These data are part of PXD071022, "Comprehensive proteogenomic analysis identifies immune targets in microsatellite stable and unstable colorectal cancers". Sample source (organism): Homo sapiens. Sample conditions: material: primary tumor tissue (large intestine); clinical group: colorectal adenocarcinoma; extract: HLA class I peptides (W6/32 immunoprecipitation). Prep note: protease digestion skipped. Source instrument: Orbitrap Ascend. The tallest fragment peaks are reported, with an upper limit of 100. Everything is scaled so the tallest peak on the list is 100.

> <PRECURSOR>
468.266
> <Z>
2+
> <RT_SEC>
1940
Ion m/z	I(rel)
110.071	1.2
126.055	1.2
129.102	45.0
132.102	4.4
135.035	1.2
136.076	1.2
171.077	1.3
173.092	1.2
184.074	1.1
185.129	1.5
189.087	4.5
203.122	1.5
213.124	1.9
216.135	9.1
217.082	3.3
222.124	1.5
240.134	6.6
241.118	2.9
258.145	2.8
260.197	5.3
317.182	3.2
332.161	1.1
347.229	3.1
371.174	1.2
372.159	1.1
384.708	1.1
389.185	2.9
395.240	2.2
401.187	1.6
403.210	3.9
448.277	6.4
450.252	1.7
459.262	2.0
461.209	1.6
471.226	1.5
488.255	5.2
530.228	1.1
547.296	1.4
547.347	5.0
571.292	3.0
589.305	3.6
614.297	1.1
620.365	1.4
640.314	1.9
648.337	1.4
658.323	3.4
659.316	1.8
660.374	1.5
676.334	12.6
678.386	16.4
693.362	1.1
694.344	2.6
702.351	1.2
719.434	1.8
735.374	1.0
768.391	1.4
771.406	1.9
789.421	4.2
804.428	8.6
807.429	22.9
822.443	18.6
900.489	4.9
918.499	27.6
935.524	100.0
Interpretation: KEMVTSKL (very strong)
Mods: none; Calculated monoisotopic mass: 934.5158 Da; Explained intensity: 60%; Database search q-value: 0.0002; From protein: EH domain-containing protein 4 (EHD4, Q9H223); Protein positions: 472-479; Protein's organism: Homo sapiens; Precursor neutral mass: 934.517 Da
Explained peaks:
| m/z | ion |
|---|---|
| 132.102 | y1 |
| 260.197 | y2 |
| 347.229 | y3 |
| 448.277 | y4 |
| 547.347 | y5 |
| 678.386 | y6 |
| 807.429 | y7 |
| 258.145 | b2 |
| 389.185 | b3 |
| 488.255 | b4 |
| 589.305 | b5 |
| 676.334 | b6 |
| 804.428 | b7 |
| 660.374 | y6-H2O |
| 789.421 | y7-H2O |
| 240.134 | b2-H2O |
| 241.118 | b2-NH3 |
| 371.174 | b3-H2O |
| 372.159 | b3-NH3 |
| 471.226 | b4-NH3 |
| 571.292 | b5-H2O |
| 658.323 | b6-H2O |
| 648.337 | a6 |
| 459.262 | precursor-H2O(2+) |
| 935.524 | precursor |
| 317.182 | TSK internal |
| 332.161 | MVT internal |
| 461.209 | EMVT internal |